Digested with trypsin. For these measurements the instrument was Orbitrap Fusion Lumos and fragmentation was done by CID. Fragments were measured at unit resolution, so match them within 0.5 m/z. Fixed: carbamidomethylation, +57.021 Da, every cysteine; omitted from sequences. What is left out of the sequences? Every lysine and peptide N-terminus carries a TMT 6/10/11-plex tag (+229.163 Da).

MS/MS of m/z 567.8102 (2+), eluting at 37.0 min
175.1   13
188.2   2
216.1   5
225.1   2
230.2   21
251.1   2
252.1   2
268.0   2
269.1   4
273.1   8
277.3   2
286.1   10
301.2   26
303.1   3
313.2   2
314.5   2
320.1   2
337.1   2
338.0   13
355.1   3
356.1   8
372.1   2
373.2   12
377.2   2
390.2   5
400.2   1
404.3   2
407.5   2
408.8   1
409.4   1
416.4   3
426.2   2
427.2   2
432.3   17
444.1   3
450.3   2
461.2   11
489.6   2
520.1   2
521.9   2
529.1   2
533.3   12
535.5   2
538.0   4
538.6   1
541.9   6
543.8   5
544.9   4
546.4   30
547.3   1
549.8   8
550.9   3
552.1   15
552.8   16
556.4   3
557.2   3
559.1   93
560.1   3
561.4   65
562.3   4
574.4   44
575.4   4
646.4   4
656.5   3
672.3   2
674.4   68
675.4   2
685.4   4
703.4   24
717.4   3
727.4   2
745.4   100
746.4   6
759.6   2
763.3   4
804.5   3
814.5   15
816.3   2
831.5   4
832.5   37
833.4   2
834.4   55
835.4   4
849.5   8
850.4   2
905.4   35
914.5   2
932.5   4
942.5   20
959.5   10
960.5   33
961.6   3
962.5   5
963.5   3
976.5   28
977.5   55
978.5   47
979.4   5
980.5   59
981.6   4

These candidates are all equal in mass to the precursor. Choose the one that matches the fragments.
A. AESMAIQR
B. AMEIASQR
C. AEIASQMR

Answer: B

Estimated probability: 99%
Marked peaks:
745.4 → b5
559.1 → precursor-H2O++
674.4 → b4
561.4 → b3
834.4 → y7
574.4 → y5
832.5 → b6
960.5 → b7
301.2 → b1
703.4 → y6
942.5 → b7-H2O
432.3 → b2
814.5 → b6-H2O
175.1 → y1
373.2 → y3-NH3
533.3 → a3
461.2 → y4
273.1 → a1
746.4 → b5 M+1
390.2 → y3
685.4 → y6-H2O
562.3 → b3 M+1
646.4 → a4
835.4 → y7 M+1
575.4 → y5 M+1
932.5 → a7
556.4 → y5-H2O
303.1 → y2
656.5 → b4-H2O
804.5 → a6
961.6 → b7 M+1
675.4 → b4 M+1
833.4 → b6 M+1
404.3 → a2